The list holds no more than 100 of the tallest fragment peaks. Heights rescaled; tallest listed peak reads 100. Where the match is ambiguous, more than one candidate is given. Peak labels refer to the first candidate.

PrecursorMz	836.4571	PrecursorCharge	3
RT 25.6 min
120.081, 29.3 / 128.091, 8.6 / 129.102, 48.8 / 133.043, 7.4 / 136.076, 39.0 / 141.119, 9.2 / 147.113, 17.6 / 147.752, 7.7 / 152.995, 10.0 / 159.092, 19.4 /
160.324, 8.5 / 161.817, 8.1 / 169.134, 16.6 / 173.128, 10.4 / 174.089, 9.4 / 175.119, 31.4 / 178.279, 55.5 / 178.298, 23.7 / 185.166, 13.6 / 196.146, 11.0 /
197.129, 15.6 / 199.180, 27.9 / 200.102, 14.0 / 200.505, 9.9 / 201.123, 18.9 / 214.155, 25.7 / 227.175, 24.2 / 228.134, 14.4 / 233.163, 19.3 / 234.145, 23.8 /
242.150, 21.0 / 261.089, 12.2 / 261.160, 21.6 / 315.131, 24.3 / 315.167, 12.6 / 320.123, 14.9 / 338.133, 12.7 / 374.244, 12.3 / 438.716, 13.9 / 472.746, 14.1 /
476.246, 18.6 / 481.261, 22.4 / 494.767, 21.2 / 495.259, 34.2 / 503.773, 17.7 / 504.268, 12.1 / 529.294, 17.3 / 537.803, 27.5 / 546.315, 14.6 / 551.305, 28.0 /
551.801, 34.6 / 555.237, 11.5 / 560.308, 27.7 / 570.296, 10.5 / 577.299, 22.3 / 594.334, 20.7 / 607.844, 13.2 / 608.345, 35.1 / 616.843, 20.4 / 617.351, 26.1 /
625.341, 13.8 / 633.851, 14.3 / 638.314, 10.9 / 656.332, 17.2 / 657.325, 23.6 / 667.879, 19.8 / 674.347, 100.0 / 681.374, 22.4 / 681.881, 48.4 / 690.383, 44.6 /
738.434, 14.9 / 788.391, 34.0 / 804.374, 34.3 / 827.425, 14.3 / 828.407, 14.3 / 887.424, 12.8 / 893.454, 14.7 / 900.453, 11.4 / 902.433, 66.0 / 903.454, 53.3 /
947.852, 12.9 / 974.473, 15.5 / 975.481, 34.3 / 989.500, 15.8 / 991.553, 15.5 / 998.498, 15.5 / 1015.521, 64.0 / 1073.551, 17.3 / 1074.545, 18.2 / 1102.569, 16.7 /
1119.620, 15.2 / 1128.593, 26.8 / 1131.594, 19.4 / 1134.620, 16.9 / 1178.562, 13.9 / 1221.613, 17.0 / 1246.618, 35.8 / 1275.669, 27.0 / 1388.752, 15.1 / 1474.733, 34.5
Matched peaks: immonium F at 120.081, y1-H2O at 129.102, y1 at 147.113, internal-IL-CO at 199.180, a2 at 214.155, internal-IL at 227.175, internal-LN at 228.134, internal-LF-CO at 233.163, y2 at 234.145, b2 at 242.150, internal-LF at 261.160, internal-LLF at 374.244, b7-NH3++ at 438.716, y4 at 476.246, b8-H2O++ at 494.767, b8-NH3++ at 495.259, b8++ at 503.773, b9-H2O++ at 551.305, b9-NH3++ at 551.801, b9++ at 560.308, y5 at 577.299, b10-H2O++ at 607.844, b10-NH3++ at 608.345, b10++ at 616.843, b10++ 13C at 617.351, y6-H2O at 656.332, y6-NH3 at 657.325, y6 at 674.347, b11-H2O++ at 681.374, b11-NH3++ at 681.881, b11++ at 690.383, y7 at 788.391, b7 at 893.454, y8 at 902.433, b8-NH3 at 989.500, y9-NH3 at 998.498, y9 at 1015.521, b9 at 1119.620, y10 at 1128.593, y11 at 1275.669, y12 at 1388.752
Proposed peptide: QIEKHEQILLFLLNNPTNQSK (prob. 99%)
PTMs: none | Share of listed intensity explained: 52% | Cleavages seen: 14 of 20 | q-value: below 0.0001 | Protein match: Tudor domain-containing protein 1 (Tdrd1, Q99MV1) | Protein positions: 1142-1162 | Precursor neutral mass: 2506.349 Da

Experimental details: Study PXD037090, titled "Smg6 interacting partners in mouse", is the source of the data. Biological source: Mus musculus. Sample details: material: chromatoid body from testis; genotype: control (Smg6 floxed, Ngn3-Cre negative); extract: DDX4 immunoprecipitation (chromatoid body isolation). The protein sample was treated with trypsin for digestion. The measurements used LTQ Orbitrap Elite as the mass spectrometer and HCD for fragmentation.